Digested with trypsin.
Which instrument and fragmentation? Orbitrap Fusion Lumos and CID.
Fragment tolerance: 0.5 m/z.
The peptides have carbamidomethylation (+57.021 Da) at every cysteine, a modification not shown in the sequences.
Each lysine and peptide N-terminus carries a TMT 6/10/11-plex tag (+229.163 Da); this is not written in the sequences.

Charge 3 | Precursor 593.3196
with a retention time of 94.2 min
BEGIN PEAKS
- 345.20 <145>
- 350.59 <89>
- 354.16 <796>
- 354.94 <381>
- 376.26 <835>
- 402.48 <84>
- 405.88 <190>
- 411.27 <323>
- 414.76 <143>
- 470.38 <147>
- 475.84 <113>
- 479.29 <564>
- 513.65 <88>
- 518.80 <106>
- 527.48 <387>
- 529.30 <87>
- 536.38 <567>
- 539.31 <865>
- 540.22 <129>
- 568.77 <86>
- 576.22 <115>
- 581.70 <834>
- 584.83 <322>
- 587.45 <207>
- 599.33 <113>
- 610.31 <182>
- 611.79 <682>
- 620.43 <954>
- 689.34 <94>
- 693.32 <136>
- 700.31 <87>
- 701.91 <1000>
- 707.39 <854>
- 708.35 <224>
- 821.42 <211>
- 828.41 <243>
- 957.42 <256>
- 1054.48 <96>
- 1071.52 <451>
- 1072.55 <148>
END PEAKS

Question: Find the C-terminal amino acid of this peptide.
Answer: Residue: lysine (K).

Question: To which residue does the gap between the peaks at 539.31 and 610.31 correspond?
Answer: A difference of 71.00 is observed; it matches alanine (A), residue mass 71.04.

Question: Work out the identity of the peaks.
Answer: y1 (376.26); y2 (539.31); y3 (610.31); y4 (707.39); y4^2+ (354.16); y5 (821.42); y5^2+ (411.27); y6^2+ (475.84); b4 (599.33); b5 (700.31); b6 (828.41); b6^2+ (414.76); b7 (957.42); b7^2+ (479.29); b8 (1071.52); b8^2+ (536.38); b9^2+ (584.83); b10^2+ (620.43); b11^2+ (701.91); y4-H2O (689.34); b6-H2O^2+ (405.88); b7-H2O^2+ (470.38); b8-NH3 (1054.48); b8-H2O^2+ (527.48); precursor-H2O^3+ (587.45); y2 iso1 (540.22); y4 iso1 (708.35); b8 iso1 (1072.55)

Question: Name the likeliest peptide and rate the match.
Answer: SPANTQENPAYK
Estimated probability: 99%